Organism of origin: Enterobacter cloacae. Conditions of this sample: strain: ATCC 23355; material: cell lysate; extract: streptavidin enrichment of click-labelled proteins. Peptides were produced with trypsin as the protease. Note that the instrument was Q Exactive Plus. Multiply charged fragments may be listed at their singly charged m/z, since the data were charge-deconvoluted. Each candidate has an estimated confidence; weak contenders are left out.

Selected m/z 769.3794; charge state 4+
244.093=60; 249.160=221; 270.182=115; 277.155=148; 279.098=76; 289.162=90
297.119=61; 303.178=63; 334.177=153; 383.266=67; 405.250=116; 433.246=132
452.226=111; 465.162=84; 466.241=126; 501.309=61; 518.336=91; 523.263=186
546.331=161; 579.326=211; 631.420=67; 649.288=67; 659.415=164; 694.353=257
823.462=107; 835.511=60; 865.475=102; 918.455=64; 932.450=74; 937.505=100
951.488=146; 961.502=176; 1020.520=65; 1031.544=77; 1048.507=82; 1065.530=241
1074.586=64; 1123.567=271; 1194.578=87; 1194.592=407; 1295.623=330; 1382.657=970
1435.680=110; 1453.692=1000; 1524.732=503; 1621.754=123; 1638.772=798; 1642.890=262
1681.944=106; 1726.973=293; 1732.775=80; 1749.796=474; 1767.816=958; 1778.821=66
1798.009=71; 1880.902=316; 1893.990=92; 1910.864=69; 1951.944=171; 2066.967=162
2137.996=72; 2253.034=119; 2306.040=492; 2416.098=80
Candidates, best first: {"YLGVLLYDADAIENAASTENEKDLYQR": 0.99}
Modifications: none
Calculated monoisotopic mass: 3073.4880 Da
Mass error: +0.2 ppm
Cleavages seen: 21 of 26
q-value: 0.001
Taxon: Enterobacter cloacae
Stretches of unproven order: Y1-L2, Y7-D8, A11-I12, E21-K22, Q26-R27
Peak assignments:
244.093=60 = internal EN; 249.160=221 = a2+; 270.182=115 = internal LGV; 277.155=148 = b2+; 279.098=76 = internal YD; 289.162=90 = ?
297.119=61 = ?; 303.178=63 = y2+; 334.177=153 = b3+; 383.266=67 = internal LGVL; 405.250=116 = a4+; 433.246=132 = b4+
452.226=111 = ?; 465.162=84 = internal YDAD; 466.241=126 = y3+; 501.309=61 = ?; 518.336=91 = a5+; 523.263=186 = ?
546.331=161 = b5+; 579.326=211 = y4+; 631.420=67 = a6+; 649.288=67 = ?; 659.415=164 = b6+; 694.353=257 = y5+
823.462=107 = ?; 835.511=60 = ?; 865.475=102 = ?; 918.455=64 = ?; 932.450=74 = y16-NH3++; 937.505=100 = b8+
951.488=146 = y7+; 961.502=176 = ?; 1020.520=65 = ?; 1031.544=77 = ?; 1048.507=82 = y8-NH3+; 1065.530=241 = y8+
1074.586=64 = ?; 1123.567=271 = b10+; 1194.578=87 = y9+; 1194.592=407 = ?; 1295.623=330 = y10+; 1382.657=970 = y11+
1435.680=110 = y12-H2O+; 1453.692=1000 = y12+; 1524.732=503 = y13+; 1621.754=123 = y14-NH3+; 1638.772=798 = y14+; 1642.890=262 = ?
1681.944=106 = ?; 1726.973=293 = ?; 1732.775=80 = ?; 1749.796=474 = y15-H2O+; 1767.816=958 = y15+; 1778.821=66 = ?
1798.009=71 = ?; 1880.902=316 = ?; 1893.990=92 = ?; 1910.864=69 = ?; 1951.944=171 = y17+; 2066.967=162 = y18+
2137.996=72 = y19+; 2253.034=119 = ?; 2306.040=492 = ?; 2416.098=80 = y21+